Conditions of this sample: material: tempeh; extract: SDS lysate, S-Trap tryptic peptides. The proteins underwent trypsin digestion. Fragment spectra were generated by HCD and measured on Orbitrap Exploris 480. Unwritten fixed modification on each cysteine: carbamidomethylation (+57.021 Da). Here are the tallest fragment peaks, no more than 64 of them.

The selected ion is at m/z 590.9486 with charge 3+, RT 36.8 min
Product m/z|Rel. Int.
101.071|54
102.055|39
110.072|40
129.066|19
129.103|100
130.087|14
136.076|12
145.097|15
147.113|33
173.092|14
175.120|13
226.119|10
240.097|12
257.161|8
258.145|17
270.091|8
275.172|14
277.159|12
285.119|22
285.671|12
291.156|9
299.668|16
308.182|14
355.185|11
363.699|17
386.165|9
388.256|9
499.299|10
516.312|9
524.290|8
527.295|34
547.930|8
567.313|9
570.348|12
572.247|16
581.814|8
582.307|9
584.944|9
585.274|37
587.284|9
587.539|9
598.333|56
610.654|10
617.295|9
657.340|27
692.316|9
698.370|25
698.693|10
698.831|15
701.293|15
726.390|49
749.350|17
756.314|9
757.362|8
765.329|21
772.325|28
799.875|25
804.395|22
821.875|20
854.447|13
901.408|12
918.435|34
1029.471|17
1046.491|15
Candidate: TATTYESVEGGENRTR (probable)
Formula: C71H115N23O30 | Calculated monoisotopic mass: 1769.8180 Da | Error: +3.4 ppm | Matched intensity: 23% | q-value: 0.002 | Precursor neutral mass: 1769.824 Da | Residues the ladder does not order: T1-A2, E6-V8, E9-T15
Identified fragments:
- 102.055: immonium E
- 136.076: immonium Y
- 145.097: a2+
- 173.092: b2+
- 175.120: y1+
- 584.944: precursor-H2O+++
- 585.274: precursor-NH3+++
- 617.295: y11++
- 657.340: y5-H2O+
- 698.831: y12++
- 749.350: y13++
- 799.875: y14++
- 901.408: y8-NH3+
- 918.435: y8+